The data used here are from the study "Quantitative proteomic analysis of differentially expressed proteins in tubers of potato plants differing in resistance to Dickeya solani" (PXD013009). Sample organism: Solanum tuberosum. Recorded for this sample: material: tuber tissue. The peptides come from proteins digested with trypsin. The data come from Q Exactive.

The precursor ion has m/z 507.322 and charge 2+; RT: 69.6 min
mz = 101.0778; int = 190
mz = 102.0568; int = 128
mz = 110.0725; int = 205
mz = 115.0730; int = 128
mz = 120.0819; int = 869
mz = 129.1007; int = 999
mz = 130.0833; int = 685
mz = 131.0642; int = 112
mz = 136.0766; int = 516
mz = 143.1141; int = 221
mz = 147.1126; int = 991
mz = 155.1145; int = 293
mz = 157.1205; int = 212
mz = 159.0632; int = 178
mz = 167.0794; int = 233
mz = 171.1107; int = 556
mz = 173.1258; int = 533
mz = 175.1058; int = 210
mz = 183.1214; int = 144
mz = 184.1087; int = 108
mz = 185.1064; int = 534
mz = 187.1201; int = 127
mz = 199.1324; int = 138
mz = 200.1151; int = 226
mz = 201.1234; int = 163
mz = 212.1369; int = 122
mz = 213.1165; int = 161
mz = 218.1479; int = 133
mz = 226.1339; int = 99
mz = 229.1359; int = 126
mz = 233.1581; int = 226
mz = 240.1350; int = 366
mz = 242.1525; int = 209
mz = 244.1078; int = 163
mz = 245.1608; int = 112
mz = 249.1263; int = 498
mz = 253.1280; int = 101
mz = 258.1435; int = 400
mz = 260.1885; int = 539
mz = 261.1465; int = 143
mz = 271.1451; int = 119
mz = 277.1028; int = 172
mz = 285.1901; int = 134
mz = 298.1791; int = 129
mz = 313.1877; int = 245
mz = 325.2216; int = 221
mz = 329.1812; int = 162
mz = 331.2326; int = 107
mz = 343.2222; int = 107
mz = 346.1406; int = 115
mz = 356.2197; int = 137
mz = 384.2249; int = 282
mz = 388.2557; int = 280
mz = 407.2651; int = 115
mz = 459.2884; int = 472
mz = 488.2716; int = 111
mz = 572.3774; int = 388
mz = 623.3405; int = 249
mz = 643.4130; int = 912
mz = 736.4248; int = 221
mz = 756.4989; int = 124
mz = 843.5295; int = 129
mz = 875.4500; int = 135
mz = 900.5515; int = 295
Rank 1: LGSIAIAGAIK [near certain, 99%]
Modified residues: none | Chemical formula: C46H84N12O13 | Calculated mass: 1012.6281 Da | Share of listed intensity explained: 38% | Observed mass: 1012.629 Da | Residues whose order the peaks leave open: A9-I10
Fragment ions: y1-H2O = 129.1007; y1 = 147.1126; b2 = 171.1107; b3-H2O = 240.1350; b3 = 258.1435; internal AIAG = 313.1877; internal GSIA = 329.1812; y3 = 331.2326; y4 = 388.2557; y5 = 459.2884; y6 = 572.3774; y7 = 643.4130; b9-H2O = 736.4248; y8 = 756.4989; y9 = 843.5295; y10 = 900.5515